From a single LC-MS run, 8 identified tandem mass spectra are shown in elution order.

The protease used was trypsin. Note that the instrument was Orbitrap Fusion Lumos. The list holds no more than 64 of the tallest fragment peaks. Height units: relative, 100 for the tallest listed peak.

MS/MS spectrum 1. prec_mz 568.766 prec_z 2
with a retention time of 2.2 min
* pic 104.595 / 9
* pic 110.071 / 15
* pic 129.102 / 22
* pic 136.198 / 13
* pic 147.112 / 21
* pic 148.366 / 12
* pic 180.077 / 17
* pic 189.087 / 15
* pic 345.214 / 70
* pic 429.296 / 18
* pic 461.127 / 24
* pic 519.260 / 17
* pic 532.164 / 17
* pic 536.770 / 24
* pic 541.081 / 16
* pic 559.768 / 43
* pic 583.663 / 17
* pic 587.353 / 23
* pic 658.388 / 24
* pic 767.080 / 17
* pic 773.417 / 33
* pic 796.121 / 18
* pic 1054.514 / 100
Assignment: ESM(ox)DANKPTK
How sure: 0.99
Assigned peaks: 147.112 is y1 +K, 345.214 is y3 +PT, 587.353 is y5 +NK, 658.388 is y6 +A, 773.417 is y7 +D, 129.102 is y1-18, 189.087 is a2, 536.770 is prec-64^2

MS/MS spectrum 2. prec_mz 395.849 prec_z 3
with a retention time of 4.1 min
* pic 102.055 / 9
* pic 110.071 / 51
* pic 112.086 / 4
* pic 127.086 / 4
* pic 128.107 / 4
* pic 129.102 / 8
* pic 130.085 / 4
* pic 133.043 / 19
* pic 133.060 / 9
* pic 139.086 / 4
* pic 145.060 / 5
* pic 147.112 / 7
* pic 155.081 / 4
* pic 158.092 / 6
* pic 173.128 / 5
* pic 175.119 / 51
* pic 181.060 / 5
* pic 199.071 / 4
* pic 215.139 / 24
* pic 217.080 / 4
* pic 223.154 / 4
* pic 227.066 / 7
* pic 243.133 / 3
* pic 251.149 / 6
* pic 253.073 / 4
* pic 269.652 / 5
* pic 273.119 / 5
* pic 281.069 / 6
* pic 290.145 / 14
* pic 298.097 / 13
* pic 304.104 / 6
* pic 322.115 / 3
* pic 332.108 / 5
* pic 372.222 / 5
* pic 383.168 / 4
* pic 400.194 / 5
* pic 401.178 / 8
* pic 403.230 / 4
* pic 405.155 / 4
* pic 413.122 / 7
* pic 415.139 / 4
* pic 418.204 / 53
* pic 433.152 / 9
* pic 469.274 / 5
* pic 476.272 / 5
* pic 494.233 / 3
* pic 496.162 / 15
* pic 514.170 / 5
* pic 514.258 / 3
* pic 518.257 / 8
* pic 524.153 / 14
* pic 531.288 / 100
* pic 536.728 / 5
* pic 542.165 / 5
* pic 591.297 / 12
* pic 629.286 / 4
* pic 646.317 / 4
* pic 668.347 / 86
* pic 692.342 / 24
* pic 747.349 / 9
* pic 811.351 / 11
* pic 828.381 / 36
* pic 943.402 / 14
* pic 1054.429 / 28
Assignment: LEDC(cam)HLQDR
How sure: 0.99
Assigned peaks: 175.119 is y1 +R, 290.145 is y2 +D, 418.204 is y3 +Q, 531.288 is y4 +L, 668.347 is y5 +H, 828.381 is y6 +C(cam), 943.402 is y7 +D, 536.728 is y8^2 +E, 243.133 is b2 +LE, 158.092 is y1-17, 273.119 is y2-17, 400.194 is y3-18, 401.178 is y3-17, 514.258 is y4-17, 811.351 is y6-17, 1054.429 is y8-18, 215.139 is a2, 223.154 is int HL-28, 251.149 is int HL, 298.097 is int C(cam)H, 413.122 is int DC(cam)H, 494.233 is int HLQD, 542.165 is int EDC(cam)H, 102.055 is immonium E, 110.071 is immonium H, 112.086 is immonium R-17, 133.043 is immonium C(cam)

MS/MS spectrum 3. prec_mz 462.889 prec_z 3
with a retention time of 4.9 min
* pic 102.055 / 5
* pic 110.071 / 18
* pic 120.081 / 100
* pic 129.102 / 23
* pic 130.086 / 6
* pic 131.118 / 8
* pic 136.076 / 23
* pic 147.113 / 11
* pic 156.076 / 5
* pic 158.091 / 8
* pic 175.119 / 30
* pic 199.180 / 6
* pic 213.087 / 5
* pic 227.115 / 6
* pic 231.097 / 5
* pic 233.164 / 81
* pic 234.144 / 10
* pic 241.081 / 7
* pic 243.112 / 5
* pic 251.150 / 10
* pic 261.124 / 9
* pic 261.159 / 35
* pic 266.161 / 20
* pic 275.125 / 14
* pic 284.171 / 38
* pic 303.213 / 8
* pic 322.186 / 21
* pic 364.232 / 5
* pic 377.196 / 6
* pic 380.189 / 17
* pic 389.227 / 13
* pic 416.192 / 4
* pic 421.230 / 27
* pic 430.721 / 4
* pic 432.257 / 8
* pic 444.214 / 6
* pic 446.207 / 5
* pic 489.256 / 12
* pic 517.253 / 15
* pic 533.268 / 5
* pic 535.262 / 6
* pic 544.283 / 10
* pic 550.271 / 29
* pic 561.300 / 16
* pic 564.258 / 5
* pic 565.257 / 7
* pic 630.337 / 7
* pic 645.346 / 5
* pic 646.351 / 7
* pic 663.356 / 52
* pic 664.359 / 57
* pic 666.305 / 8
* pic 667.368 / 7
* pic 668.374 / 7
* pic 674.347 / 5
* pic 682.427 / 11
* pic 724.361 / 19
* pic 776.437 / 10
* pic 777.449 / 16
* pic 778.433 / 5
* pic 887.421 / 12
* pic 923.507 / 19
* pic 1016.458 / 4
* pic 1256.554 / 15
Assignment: LQEEYYEEKR
How sure: 0.99
Assigned peaks: 175.119 is y1 +R, 303.213 is y2 +K, 432.257 is y3 +E, 561.300 is y4 +E, 724.361 is y5 +Y, 887.421 is y6 +Y, 444.214 is y6^2, 1016.458 is y7 +E, 158.091 is y1-17, 564.258 is y8-18^2, 1256.554 is y9-17, 102.055 is immonium E, 136.076 is immonium Y

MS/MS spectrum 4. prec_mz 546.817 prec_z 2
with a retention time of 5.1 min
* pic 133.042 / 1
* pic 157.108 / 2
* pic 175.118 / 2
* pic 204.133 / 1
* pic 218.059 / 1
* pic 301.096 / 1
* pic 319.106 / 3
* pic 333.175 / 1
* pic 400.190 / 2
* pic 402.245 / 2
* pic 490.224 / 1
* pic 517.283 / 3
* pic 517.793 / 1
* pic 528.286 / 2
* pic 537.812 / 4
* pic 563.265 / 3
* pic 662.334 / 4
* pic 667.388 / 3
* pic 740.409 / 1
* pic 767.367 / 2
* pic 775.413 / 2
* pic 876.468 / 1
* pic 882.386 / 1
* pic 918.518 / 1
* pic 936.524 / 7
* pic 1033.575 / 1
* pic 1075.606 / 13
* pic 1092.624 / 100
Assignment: RPVSGLGPPGR
How sure: 0.90
Assigned peaks: 175.118 is y1 +R, 740.409 is y8, 936.524 is y10 +PV, 667.388 is b7, 918.518 is b10 +PPG, 157.108 is y1-18, 537.812 is prec-18^2, 1092.624 is prec

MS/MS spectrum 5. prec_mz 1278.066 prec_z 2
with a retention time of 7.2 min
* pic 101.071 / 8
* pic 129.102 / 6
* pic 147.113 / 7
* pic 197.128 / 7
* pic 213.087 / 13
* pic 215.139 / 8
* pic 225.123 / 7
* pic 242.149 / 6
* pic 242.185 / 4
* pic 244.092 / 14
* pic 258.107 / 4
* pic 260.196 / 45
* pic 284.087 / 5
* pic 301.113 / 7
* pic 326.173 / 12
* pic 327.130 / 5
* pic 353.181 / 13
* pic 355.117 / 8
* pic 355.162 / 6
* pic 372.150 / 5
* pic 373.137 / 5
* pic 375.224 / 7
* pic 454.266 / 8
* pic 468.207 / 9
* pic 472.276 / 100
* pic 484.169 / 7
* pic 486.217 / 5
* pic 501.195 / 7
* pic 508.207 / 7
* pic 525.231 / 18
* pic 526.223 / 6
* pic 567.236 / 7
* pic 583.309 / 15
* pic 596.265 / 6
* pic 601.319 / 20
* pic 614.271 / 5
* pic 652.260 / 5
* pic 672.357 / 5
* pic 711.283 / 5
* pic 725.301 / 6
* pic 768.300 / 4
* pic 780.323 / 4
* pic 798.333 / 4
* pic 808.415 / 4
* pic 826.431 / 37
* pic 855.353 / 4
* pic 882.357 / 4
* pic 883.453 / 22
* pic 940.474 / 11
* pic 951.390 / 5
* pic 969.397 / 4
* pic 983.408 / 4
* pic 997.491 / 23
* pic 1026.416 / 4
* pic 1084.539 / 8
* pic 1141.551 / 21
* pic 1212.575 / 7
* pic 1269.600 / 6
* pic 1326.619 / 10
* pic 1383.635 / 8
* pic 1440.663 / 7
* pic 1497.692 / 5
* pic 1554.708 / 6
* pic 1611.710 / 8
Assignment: ELQDGAESNGGGGGGGAGSGGGPGAEPDLK
How sure: 0.99
Assigned peaks: 147.113 is y1 +K, 260.196 is y2 +L, 375.224 is y3 +D, 472.276 is y4 +P, 601.319 is y5 +E, 672.357 is y6 +A, 826.431 is y8 +PG, 883.453 is y9 +G, 940.474 is y10 +G, 997.491 is y11 +G, 1084.539 is y12 +S, 1141.551 is y13 +G, 1212.575 is y14 +A, 1269.600 is y15 +G, 1326.619 is y16 +G, 1383.635 is y17 +G, 1440.663 is y18 +G, 1497.692 is y19 +G, 1554.708 is y20 +G, 1611.710 is y21 +G, 486.217 is b4, 614.271 is b6 +GA, 129.102 is y1-18, 242.185 is y2-18, 454.266 is y4-18, 583.309 is y5-18, 808.415 is y8-18, 225.123 is b2-18, 353.181 is b3-18, 468.207 is b4-18, 525.231 is b5-18, 526.223 is b5-17, 596.265 is b6-18, 725.301 is b7-18, 983.408 is b10-18, 215.139 is a2, 213.087 is int PD, 242.149 is int LQ, 244.092 is int QD, 258.107 is int GAE, 301.113 is int QDG, 326.173 is int PDL, 355.162 is int PGAE, 372.150 is int QDGA, 373.137 is int DGAE, 567.236 is int PGAEPD, 101.071 is immonium Q

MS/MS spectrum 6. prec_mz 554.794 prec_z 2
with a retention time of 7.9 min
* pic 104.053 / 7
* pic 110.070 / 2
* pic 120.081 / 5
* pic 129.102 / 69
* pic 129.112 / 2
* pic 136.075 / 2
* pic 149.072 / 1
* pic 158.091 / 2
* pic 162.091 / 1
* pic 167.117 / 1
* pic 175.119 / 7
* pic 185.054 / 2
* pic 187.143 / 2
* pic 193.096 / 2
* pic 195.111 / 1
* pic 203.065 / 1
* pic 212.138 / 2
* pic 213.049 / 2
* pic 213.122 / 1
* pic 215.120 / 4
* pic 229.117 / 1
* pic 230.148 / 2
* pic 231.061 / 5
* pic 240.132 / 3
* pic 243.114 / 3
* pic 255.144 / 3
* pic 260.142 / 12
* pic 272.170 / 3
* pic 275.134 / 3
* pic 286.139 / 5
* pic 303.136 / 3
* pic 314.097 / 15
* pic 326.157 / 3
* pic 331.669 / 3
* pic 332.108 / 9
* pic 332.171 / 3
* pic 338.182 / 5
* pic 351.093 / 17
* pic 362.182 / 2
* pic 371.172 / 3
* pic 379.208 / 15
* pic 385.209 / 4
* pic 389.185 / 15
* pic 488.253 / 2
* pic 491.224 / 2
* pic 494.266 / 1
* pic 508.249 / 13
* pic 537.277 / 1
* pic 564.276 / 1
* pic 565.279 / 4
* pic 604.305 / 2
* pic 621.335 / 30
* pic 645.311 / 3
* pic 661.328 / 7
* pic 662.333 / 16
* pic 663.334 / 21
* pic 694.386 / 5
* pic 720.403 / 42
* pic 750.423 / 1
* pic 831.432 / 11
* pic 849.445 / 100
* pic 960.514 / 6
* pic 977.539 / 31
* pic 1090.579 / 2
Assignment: MKEVLEGFR
How sure: 0.99
Assigned peaks: 175.119 is y1 +R, 379.208 is y3 +GF, 508.249 is y4 +E, 621.335 is y5 +L, 720.403 is y6 +V, 849.445 is y7 +E, 977.539 is y8 +K, 260.142 is b2 +MK, 389.185 is b3 +E, 488.253 is b4 +V, 158.091 is y1-17, 362.182 is y3-17, 491.224 is y4-17, 604.305 is y5-17, 831.432 is y7-18, 960.514 is y8-17, 243.114 is b2-17, 371.172 is b3-18, 229.117 is int EV, 104.053 is immonium M, 120.081 is immonium F, 129.112 is immonium R

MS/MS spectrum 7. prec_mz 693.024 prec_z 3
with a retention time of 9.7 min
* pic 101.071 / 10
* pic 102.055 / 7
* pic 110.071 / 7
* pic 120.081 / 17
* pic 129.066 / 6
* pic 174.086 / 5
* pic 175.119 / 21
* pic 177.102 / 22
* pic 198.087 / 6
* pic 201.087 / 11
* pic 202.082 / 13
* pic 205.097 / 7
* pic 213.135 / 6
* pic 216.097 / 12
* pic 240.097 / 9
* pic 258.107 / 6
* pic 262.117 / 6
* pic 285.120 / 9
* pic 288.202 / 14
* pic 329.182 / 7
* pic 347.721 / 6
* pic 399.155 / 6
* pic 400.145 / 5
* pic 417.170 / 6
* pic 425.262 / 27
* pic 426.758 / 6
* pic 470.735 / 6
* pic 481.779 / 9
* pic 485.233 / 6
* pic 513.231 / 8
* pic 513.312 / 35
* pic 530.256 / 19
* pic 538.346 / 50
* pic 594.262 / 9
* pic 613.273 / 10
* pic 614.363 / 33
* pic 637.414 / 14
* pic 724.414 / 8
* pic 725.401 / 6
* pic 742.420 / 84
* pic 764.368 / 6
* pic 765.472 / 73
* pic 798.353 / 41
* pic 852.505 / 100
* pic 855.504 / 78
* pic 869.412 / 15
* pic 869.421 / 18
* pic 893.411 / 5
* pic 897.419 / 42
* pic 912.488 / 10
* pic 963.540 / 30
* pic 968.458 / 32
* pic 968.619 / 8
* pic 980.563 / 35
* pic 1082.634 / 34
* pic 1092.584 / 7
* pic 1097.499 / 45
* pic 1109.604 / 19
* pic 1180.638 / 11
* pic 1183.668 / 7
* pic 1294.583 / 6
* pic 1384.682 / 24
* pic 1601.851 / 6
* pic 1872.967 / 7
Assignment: GFGVDHGQVAEQSAGVLHLR
How sure: 0.99
Assigned peaks: 175.119 is y1 +R, 288.202 is y2 +L, 425.262 is y3 +H, 213.135 is y3^2, 538.346 is y4 +L, 637.414 is y5 +V, 347.721 is y6^2 +G, 765.472 is y7 +A, 852.505 is y8 +S, 426.758 is y8^2, 980.563 is y9 +Q, 1109.604 is y10 +E, 1180.638 is y11 +A, 1601.851 is y15, 1872.967 is y18 +GVD, 205.097 is b2 +GF, 262.117 is b3 +G, 613.273 is b6 +VDH, 798.353 is b8 +GQ, 897.419 is b9 +V, 968.458 is b10 +A, 1097.499 is b11 +E, 963.540 is y9-17, 481.779 is y9-18^2, 1092.584 is y10-17, 1294.583 is b13-18, 177.102 is a2, 869.421 is a9, 129.066 is int AG, 198.087 is int QS-18, 201.087 is int AE, 216.097 is int QS, 240.097 is int EQ-18, 258.107 is int EQ, 101.071 is immonium Q, 102.055 is immonium E, 110.071 is immonium H, 120.081 is immonium F
Probable co-eluting peptide: NSTNLIQTPQIR [z=2] - 202.082 is b2, 417.170 is b4, 513.312 is y4, 530.256 is b5, 614.363 is y5, 742.420 is y6, 855.504 is y7, 1082.634 is y9

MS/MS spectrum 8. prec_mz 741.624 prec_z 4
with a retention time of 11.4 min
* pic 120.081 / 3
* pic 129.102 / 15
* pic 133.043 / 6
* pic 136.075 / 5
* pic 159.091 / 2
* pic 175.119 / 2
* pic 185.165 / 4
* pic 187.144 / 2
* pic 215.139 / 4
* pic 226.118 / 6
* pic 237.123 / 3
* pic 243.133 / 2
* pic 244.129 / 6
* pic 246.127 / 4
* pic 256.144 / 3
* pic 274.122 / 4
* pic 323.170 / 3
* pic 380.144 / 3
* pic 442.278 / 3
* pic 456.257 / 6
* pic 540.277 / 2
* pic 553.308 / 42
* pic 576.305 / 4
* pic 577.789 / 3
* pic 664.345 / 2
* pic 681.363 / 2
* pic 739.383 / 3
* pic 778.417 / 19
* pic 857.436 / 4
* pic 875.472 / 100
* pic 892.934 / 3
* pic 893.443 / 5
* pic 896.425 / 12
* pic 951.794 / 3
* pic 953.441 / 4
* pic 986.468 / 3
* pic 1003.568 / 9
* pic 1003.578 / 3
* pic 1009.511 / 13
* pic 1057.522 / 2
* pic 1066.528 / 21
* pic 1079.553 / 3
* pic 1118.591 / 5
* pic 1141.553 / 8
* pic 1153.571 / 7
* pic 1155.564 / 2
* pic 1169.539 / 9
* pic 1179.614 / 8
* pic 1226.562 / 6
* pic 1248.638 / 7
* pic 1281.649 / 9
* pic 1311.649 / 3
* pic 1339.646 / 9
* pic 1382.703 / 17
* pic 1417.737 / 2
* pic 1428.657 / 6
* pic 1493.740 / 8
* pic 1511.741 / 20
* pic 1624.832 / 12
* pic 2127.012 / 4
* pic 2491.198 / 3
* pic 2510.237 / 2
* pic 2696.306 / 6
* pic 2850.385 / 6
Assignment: LGPWERPTELC(cam)LETYDKPPQPPPSR
How sure: 0.99
Assigned peaks: 175.119 is y1 +R, 456.257 is y4 +PPS, 553.308 is y5 +P, 681.363 is y6 +Q, 778.417 is y7 +P, 875.472 is y8 +P, 1003.568 is y9 +K, 1118.591 is y10 +D, 1281.649 is y11 +Y, 1382.703 is y12 +T, 1511.741 is y13 +E, 1624.832 is y14 +L, 892.934 is y15^2 +C(cam), 2510.237 is y21, 2696.306 is y22 +W, 2850.385 is y24 +GP, 739.383 is b6, 1066.528 is b9 +PTE, 1179.614 is b10 +L, 1339.646 is b11 +C(cam), 664.345 is y6-17, 1493.740 is y13-18, 2491.198 is b21-17, 1311.649 is a11, 215.139 is int EL-28, 226.118 is int PQ, 243.133 is int EL, 244.129 is int DK, 246.127 is int LC(cam)-28, 274.122 is int LC(cam), 323.170 is int PPQ, 380.144 is int TYD, 133.043 is immonium C(cam), 136.075 is immonium Y, 159.091 is immonium W, 893.443 is y15^2+i